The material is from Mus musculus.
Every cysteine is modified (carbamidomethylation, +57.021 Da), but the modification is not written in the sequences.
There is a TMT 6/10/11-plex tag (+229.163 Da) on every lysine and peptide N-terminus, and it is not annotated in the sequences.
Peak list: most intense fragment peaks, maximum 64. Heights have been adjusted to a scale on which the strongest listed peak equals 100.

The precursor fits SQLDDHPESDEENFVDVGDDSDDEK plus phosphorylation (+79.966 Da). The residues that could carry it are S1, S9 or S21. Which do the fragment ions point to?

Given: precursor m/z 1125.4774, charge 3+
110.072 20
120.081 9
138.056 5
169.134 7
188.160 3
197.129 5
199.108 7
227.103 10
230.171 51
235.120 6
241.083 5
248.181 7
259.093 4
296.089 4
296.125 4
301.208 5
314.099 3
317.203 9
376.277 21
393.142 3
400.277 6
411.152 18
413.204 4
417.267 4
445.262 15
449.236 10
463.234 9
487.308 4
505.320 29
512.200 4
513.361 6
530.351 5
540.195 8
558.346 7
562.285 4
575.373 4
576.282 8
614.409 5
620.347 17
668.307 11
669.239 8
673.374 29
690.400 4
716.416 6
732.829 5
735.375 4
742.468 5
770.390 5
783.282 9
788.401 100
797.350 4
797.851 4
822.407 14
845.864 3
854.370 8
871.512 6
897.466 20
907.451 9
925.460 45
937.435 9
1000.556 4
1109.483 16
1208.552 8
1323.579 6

The modified residue is S9: SQLDDHPES(ph)DEENFVDVGDDSDDEK. It is S9, and not S1, that fits b4 at 673.374, b5 at 788.401 and b6 at 925.460. Looking at y5 at 822.407, y6 at 937.435 and y8 at 1109.483, the match is with S9, not with S21.

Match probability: 0.99
Peaks accounted for:
110.072,H immonium
120.081,F immonium
199.108,int(PE-28)
227.103,int(PE)
230.171,whole tag
235.120,int(HP)
241.083,int(EE-18)
259.093,int(EE)
317.203,b1
376.277,y1
417.267,a2
445.262,b2
463.234,b6^2
487.308,y2-18
505.320,y2
530.351,a3
558.346,b3
576.282,b8^2
620.347,y3
668.307,b10-98^2
673.374,b4
732.829,b11-98^2
735.375,y4
770.390,b5-18
788.401,b5
797.350,b12-98^2
797.851,b12-98^2+i
822.407,y5
854.370,b13-98^2
897.466,a6
907.451,b6-18
925.460,b6
937.435,y6
1109.483,y8
1208.552,y9
1323.579,y10